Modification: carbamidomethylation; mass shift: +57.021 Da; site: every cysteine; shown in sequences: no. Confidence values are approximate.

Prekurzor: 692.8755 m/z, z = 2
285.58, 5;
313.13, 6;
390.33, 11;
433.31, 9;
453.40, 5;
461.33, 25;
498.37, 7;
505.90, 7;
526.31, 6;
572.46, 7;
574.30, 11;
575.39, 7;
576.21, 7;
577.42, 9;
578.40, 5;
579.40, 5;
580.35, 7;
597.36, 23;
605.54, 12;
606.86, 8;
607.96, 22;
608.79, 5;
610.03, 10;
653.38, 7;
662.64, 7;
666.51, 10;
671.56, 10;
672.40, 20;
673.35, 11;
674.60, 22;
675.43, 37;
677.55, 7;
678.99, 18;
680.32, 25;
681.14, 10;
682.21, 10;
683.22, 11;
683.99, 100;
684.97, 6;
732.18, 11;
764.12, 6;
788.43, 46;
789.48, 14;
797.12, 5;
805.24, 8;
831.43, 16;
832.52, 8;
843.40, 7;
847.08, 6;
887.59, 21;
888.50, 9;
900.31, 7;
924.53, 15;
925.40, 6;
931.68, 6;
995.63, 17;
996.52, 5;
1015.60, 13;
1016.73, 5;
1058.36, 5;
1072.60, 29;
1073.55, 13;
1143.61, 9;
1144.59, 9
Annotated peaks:
390.33  y3 +NEK
461.33  y4 +A
574.30  y5 +I
788.43  y7 +VD
887.59  y8 +V
1015.60  y9 +Q
1072.60  y10 +G
1143.61  y11 +A
572.46  y11++
607.96  y12++ +A
313.13  b4
498.37  b6 +GQ
597.36  b7 +V
924.53  b10 +VDI
995.63  b11 +A
672.40  y6-NH3
579.40  b7-H2O
580.35  b7-NH3
683.99  parent-H2O++
673.35  y6-NH3 isotope
789.48  y7 isotope
888.50  y8 isotope
925.40  b10 isotope
996.52  b11 isotope
1016.73  y9 isotope
1073.55  y10 isotope
Best candidate: GLAAGQVVDIANEK
Reliability: confident
Lower-ranked matches: -
Modified residues: none
Formula: C59H101N17O21
Calculated mass: 1383.7358 Da
Error: +0.5 ppm
Matched intensity: 56%
Measured neutral mass: 1383.736 Da
Order not shown by the fragments: G1-L2, V8-D9, N12-K14

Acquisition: The origin of the sample is Ceratopteris richardii. Experimental condition: run type: fraction series; material: frond extract; extract: native extract, size exclusion chromatography. Proteins were cut into peptides with trypsin. MS used: Orbitrap Fusion. The fragment scans are low resolution (about ±0.5 m/z).